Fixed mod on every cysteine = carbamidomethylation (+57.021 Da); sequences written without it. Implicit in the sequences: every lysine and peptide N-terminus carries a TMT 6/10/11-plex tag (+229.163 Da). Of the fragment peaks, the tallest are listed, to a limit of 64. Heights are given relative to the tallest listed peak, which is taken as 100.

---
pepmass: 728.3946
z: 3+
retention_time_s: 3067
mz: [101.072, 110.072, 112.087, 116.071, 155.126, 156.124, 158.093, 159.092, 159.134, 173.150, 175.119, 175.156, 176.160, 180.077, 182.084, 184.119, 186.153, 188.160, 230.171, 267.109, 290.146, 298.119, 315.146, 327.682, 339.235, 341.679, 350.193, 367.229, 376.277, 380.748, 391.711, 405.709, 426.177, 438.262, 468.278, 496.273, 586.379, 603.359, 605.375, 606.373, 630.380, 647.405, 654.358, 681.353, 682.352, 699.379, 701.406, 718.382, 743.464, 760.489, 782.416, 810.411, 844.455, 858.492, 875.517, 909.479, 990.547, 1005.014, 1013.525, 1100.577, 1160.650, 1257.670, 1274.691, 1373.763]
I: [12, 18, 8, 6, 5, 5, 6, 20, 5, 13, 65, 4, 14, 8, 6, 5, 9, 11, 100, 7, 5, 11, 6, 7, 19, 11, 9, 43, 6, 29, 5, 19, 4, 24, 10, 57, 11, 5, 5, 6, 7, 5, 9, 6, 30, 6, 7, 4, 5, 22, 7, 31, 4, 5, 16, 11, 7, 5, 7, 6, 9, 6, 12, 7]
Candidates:
1) HEWQVNGLDDIKDR (0.99)
Mods: only the fixed ones
Formula: C90[13C]8H153N25[15N]2O29
Calculated mass: 2182.1537 Da
Intensity explained: 78%
Backbone bonds with an ion: 12 of 13
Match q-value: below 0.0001
Protein: Cofilin-2 (Cfl2, P45591)
Observed mass: 2182.162 Da
Peak identities: 101.072 [immonium Q]; 110.072 [immonium H]; 112.087 [immonium R-NH3]; 158.093 [y1-NH3]; 159.092 [immonium W]; 175.119 [y1]; 184.119 [b1^2]; 230.171 [whole tag]; 290.146 [y2]; 315.146 [internal-WQ]; 339.235 [a1]; 341.679 [b3^2]; 367.229 [b1]; 380.748 [y4^2]; 405.709 [b4^2]; 438.262 [y5^2]; 468.278 [a2]; 496.273 [b2]; 586.379 [internal-DIK]; 630.380 [y3-NH3]; 647.405 [y3]; 654.358 [a3]; 682.352 [b3]; 701.406 [internal-DDIK]; 743.464 [y4-NH3]; 760.489 [y4]; 782.416 [a4]; 810.411 [b4]; 844.455 [y12^2]; 858.492 [y5-NH3]; 875.517 [y5]; 909.479 [b5]; 990.547 [y6]; 1160.650 [y8]; 1257.670 [y9-NH3]; 1274.691 [y9]; 1373.763 [y10]

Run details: The biological source of the sample is Mus musculus. Protein digestion was performed with trypsin. Spectra from Q Exactive HF.